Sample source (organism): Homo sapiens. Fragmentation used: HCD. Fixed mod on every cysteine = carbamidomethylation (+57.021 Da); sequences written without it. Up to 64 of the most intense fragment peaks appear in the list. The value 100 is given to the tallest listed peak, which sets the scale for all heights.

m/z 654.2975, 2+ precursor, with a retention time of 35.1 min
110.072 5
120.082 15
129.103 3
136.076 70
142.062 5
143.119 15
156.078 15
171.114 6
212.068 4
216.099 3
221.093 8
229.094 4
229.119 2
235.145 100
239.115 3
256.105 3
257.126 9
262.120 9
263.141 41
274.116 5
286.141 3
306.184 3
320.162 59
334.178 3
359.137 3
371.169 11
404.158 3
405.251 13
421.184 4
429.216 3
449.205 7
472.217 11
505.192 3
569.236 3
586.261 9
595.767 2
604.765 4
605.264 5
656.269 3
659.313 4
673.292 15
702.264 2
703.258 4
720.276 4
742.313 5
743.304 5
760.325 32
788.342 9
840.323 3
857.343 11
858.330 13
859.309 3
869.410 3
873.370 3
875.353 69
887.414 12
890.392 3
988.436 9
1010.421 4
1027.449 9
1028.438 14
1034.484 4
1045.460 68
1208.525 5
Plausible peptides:
  VYGIDSSNTNTH (99%)
Molecular formula: C54H82N16O22
Share of listed intensity explained: 82%
Ions assigned:
110.072 5 immonium H
120.082 15 unassigned
129.103 3 unassigned
136.076 70 immonium Y
142.062 5 unassigned
143.119 15 internal GI-CO
156.078 15 y1
171.114 6 internal GI
212.068 4 unassigned
216.099 3 internal NT
221.093 8 internal YG
229.094 4 unassigned
229.119 2 internal ID
235.145 100 a2
239.115 3 y2-H2O
256.105 3 unassigned
257.126 9 y2
262.120 9 unassigned
263.141 41 b2
274.116 5 unassigned
286.141 3 internal GID
306.184 3 unassigned
320.162 59 b3
334.178 3 internal YGI
359.137 3 unassigned
371.169 11 y3
404.158 3 unassigned
405.251 13 unassigned
421.184 4 unassigned
429.216 3 unassigned
449.205 7 internal YGID
472.217 11 y4
505.192 3 unassigned
569.236 3 y5-NH3
586.261 9 y5
595.767 2 unassigned
604.765 4 y11++
605.264 5 y11++ isotope
656.269 3 y6-NH3
659.313 4 unassigned
673.292 15 y6
702.264 2 unassigned
703.258 4 unassigned
720.276 4 unassigned
742.313 5 y7-H2O
743.304 5 y7-NH3
760.325 32 y7
788.342 9 unassigned
840.323 3 unassigned
857.343 11 y8-H2O
858.330 13 y8-NH3
859.309 3 unassigned
869.410 3 unassigned
873.370 3 unassigned
875.353 69 y8
887.414 12 unassigned
890.392 3 unassigned
988.436 9 y9
1010.421 4 unassigned
1027.449 9 y10-H2O
1028.438 14 y10-NH3
1034.484 4 unassigned
1045.460 68 y10
1208.525 5 y11